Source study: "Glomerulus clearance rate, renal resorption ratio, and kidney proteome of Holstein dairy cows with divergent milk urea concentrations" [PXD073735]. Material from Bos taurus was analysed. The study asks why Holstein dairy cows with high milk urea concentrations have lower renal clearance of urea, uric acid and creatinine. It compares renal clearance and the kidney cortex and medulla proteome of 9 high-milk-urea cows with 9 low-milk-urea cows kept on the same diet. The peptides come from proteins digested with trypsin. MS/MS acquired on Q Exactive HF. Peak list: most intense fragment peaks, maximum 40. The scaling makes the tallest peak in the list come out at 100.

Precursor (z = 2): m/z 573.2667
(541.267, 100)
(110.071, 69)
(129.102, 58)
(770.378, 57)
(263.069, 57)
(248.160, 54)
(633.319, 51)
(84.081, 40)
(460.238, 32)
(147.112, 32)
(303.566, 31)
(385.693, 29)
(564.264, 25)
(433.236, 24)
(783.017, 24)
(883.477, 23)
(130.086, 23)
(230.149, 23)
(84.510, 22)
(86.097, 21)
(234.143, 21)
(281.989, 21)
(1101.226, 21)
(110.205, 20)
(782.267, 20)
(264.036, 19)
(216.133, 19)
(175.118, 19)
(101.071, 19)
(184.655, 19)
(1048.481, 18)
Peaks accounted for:
541.267	parent-CH4SO++
110.071	Imm-H
129.102	y1-H2O
770.378	y7
263.069	b2
633.319	y6
84.081	Imm-K-NH3
147.112	y1
385.693	y7++
564.264	parent-H2O++
433.236	y4
130.086	y1-NH3
86.097	Imm-L/I
234.143	y2
216.133	y2-H2O
101.071	Imm-Q
Candidate: DM[Oxidation]LHAEAQSK
Match probability: 99%
Next best: n/a
Formula: C46H76N14O18S | Explained intensity: 64% | From protein: PDZ and LIM domain protein 2 (PDLIM2, Q3T0C8) | Residues: 59-68 | Species: Bos taurus | Measured neutral mass: 1144.519 Da